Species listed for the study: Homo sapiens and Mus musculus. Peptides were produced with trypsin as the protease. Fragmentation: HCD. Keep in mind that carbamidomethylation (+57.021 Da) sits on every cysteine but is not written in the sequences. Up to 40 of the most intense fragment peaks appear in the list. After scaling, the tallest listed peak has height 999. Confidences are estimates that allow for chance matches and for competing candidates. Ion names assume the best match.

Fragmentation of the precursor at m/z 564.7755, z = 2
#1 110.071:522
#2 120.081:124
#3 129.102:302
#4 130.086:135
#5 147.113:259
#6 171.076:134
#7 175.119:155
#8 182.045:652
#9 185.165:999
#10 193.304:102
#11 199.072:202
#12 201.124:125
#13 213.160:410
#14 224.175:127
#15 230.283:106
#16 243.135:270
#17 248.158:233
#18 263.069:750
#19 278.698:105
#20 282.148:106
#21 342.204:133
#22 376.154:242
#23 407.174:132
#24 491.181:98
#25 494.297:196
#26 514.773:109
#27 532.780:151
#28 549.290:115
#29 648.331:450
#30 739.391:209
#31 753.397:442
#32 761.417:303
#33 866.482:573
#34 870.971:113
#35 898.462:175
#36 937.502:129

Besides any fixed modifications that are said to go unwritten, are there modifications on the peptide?
Yes, it carries oxidation on M2.

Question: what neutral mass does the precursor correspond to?
By the relation M = (m/z − 1.00728) × 2, M is 1127.536 Da.

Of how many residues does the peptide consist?
A total of 9 residues.

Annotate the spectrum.
147.11: y1 +K
248.16: y2 +T
494.30: y4 +FV
753.40: y6 +MQ
866.48: y7 +L
263.07: b2 +DM[Oxidation]
376.15: b3 +L
129.10: y1-H2O
130.09: y1-NH3
199.07: b2-CH4SO
407.17: internal-MQF
120.08: immonium F

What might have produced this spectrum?
DM[Oxidation]LMQFVTK 0.99